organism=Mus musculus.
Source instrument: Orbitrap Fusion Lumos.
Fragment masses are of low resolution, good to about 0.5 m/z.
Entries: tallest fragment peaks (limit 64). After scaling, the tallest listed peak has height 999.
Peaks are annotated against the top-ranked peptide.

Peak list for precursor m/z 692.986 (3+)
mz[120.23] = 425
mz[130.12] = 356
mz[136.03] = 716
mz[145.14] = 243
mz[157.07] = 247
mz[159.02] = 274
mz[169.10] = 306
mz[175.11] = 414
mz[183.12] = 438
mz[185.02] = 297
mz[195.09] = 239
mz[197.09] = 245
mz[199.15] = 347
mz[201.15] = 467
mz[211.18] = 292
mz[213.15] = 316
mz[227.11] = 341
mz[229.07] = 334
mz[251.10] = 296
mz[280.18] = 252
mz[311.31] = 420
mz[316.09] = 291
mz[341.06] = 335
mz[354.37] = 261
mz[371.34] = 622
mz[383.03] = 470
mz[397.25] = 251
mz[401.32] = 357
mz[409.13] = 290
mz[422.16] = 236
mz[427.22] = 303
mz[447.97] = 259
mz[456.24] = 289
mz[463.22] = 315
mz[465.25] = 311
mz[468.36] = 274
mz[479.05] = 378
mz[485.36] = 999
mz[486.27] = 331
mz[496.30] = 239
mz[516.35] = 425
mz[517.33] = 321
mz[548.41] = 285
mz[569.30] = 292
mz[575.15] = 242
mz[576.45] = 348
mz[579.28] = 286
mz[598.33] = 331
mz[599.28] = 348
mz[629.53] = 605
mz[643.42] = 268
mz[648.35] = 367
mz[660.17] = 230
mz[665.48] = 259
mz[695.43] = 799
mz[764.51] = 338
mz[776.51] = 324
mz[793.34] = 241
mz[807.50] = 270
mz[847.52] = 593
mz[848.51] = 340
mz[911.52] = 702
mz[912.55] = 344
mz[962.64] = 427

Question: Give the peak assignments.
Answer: 120.23: immonium F | 136.03: immonium Y | 145.14: a(2) | 157.07: y(1)-H2O | 175.11: y(1) | 371.34: y(3) | 456.24: y(8)-H3PO4^2 | 468.36: y(4)-NH3 | 485.36: y(4) | 486.27: y(4) 13C | 496.30: y(8)-H2O^2 | 579.28: y(9)^2 | 598.33: y(5) | 695.43: y(6) | 764.51: y(7)-H3PO4 | 807.50: b(7)

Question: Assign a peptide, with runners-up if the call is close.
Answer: ATENDIYNFFS[Phospho]PLNPVR
Match probability: 0.98

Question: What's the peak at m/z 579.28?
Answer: mz=579.28; ion=y(9)^2; description=the last 9 residues (FFSPLNPVR), charge 2+

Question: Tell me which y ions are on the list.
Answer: y1, y3, y4, y5, y6 and y9.

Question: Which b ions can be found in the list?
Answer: b7.